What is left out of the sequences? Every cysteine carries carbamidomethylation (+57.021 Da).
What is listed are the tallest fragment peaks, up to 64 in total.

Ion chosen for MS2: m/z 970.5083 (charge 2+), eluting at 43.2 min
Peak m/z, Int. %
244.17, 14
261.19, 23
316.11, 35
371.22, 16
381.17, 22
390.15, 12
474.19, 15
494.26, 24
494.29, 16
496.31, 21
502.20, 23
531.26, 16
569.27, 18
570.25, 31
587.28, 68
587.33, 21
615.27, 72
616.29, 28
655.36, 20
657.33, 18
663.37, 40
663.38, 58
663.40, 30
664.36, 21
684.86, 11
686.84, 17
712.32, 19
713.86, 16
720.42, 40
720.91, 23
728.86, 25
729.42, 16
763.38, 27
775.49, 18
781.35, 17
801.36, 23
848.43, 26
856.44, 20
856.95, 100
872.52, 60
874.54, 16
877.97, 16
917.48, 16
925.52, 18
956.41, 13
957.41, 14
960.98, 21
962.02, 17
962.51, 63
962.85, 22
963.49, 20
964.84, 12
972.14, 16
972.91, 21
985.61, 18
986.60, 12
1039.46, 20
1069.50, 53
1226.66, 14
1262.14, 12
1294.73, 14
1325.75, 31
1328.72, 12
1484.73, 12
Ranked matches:
* GEEWLPSMPLHVLLYR [0.60]
Fragment annotation:
316.11  b3+
615.27  b5+
663.37  y11++
712.32  b6+
781.35  b7-H2O+
1325.75  y11+
Probable second peptide in the scan: KIECDYFIPLFGLTPK (2+, m/z 971.01): b3+ 371.22, b4+ 531.26, y8+ 872.52, b7+ 956.41

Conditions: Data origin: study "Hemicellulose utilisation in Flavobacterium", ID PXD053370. Organism of origin: Flavobacterium sp. F52. Whole-cell proteomics of Flavobacterium strains grown on xyloglucan versus glucose as sole carbon source to identify the machinery for xyloglucan utilisation. Triplicate cultures were compared by label-free quantification, revealing an induced polysaccharide utilisation locus (XyGUL). Conditions of this sample: strain: DSM2064 (UW101); material: whole cells; medium: minimal A medium with xyloglucan. Protease: trypsin. The mass spectrometer was Orbitrap Fusion.